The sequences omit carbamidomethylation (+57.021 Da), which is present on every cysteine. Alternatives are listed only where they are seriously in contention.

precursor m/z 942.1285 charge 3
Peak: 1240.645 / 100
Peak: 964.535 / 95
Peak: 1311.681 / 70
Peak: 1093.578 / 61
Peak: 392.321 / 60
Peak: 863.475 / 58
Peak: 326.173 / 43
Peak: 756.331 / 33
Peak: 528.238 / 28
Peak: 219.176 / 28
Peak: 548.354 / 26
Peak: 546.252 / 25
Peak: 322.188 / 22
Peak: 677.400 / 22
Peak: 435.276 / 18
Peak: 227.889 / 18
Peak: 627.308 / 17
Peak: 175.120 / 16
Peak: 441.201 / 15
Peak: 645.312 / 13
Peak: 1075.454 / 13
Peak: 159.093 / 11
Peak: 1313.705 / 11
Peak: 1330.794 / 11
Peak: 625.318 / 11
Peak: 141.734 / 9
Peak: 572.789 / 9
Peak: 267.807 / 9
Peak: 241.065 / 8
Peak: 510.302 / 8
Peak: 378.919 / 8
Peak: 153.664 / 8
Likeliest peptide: ETSVEVEWDPLDIAFETWEIIFR - 99%
Matched intensity: 75%; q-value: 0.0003; Protein match: Tenascin (TNC, P24821); Protein positions: 725-747; Organism: Homo sapiens; Measured neutral mass: 2823.364 Da; Residues whose order the peaks leave open: E1-V6, E7-D9, P10-I13
Fragment assignments: Imm-W (159.09) | y1 (175.12) | y2 (322.19) | DPL internal (326.17) | y3 (435.28) | DPLD internal (441.20) | b5-H2O (528.24) | y4 (548.35) | b6-H2O (627.31) | b6 (645.31) | y5 (677.40) | b7-H2O (756.33) | y6 (863.48) | y7 (964.54) | b9 (1075.45) | y8 (1093.58) | y9 (1240.65) | y10 (1311.68)

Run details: The biological material was derived from Homo sapiens. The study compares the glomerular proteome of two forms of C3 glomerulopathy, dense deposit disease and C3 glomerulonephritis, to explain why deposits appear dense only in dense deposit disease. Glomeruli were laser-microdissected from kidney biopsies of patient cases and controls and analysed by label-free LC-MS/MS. FFPE kidney sections; glomeruli laser-microdissected, heat-extracted in Tris/zwittergent, reduced (TCEP), alkylated, trypsin/LysC digested; nanoLC C18 80-min gradient, DDA on Orbitrap Exploris 480 or Q Exactive HF. Sample details: material: laser-microdissected glomeruli (FFPE kidney biopsy); clinical group: dense deposit disease. Digestion protease: trypsin.